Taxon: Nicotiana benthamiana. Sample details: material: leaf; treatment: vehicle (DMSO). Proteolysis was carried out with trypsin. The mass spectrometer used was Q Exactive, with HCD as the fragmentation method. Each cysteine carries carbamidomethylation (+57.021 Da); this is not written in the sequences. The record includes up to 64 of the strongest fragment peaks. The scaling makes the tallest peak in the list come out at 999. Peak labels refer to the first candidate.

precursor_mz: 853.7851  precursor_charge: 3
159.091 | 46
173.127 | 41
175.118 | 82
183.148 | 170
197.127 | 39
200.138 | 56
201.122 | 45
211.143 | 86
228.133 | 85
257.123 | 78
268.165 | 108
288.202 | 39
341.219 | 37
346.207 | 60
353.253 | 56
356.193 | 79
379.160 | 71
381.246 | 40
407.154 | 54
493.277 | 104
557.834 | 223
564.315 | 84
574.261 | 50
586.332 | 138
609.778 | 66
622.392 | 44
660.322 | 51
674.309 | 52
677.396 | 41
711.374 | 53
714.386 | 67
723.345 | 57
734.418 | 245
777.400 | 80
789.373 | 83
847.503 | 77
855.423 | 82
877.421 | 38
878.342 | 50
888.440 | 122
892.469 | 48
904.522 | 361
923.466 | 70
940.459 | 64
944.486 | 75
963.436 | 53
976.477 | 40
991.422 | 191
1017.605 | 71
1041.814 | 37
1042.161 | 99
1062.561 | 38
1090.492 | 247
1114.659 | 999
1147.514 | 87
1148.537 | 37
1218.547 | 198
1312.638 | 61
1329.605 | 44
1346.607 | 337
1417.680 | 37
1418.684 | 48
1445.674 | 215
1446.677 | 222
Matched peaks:
  346.207 y3 +AQK
  493.277 y4 +F
  564.315 y5 +A
  677.396 y6 +L
  734.418 y7 +G
  847.503 y8 +I
  904.522 y9 +G
  1017.605 y10 +L
  1114.659 y11 +P
  557.834 y11^2+
  407.154 b4
  878.342 b9
  991.422 b10 +I
  1090.492 b11 +V
  1147.514 b12 +G
  574.261 b12^2+
  1218.547 b13 +A
  609.778 b13^2+
  1346.607 b14 +Q
  1445.674 b15 +V
  723.345 b15^2+
  379.160 a4
  1417.680 a15
  183.148 int. PL-CO
  197.127 int. VP
  200.138 int. QV-CO
  211.143 int. PL
  228.133 int. QV
  257.123 int. GAQ
  268.165 int. PLG
  341.219 int. IVGA
  356.193 int. VGAQ
  381.246 int. PLGI
  1418.684 a15 13C
  1446.677 b15 13C
Sequence: DSGFYGGHGIVGAQVPLGIGLAFAQK
Conf.: very strong, 99%
PTMs: none | Molecular formula: C118H179N31O33 | Monoisotopic mass: 2558.3282 Da | Bonds covered: 16 of 25 | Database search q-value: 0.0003 | Precursor neutral mass: 2558.333 Da | Residues whose order the peaks leave open: D1-F4, Y5-G9, A24-K26